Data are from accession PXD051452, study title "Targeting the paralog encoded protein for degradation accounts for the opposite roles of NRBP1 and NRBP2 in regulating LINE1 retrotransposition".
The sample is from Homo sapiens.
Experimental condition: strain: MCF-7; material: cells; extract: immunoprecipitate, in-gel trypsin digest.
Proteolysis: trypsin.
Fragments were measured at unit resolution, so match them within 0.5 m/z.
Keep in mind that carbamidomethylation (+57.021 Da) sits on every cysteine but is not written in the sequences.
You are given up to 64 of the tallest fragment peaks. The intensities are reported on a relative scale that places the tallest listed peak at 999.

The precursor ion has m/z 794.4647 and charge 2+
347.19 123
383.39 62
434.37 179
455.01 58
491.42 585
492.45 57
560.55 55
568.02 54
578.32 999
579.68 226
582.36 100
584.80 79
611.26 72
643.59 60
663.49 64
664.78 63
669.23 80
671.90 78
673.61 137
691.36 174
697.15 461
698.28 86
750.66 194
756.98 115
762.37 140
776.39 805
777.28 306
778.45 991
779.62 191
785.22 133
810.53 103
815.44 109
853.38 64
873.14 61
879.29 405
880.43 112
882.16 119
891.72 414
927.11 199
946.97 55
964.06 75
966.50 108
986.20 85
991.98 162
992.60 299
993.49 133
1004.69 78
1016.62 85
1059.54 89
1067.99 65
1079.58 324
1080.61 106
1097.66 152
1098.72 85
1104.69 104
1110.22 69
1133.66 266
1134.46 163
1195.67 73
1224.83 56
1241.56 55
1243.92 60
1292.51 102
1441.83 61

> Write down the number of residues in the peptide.
15 residues.

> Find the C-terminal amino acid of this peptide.
Lysine (K)

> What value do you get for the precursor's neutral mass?
1586.915 Da, from (m/z − 1.00728) × 2.

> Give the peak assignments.
  347.19 y3
  434.37 y4
  491.42 y5
  578.32 y6
  691.36 y7
  778.45 y8
  891.72 y9
  1004.69 y10
  1133.66 y11
  697.15 b6
  810.53 b7
  1097.66 b10
  1241.56 b12
  1441.83 b14
  992.60 b9-H2O
  1079.58 b10-H2O
  492.45 y5 iso1
  698.28 b6 iso1
  779.62 y8 iso1
  993.49 b9-H2O iso1
  1080.61 b10-H2O iso1
  1098.72 b10 iso1

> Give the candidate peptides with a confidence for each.
IDLLELLSISGSSLK 0.99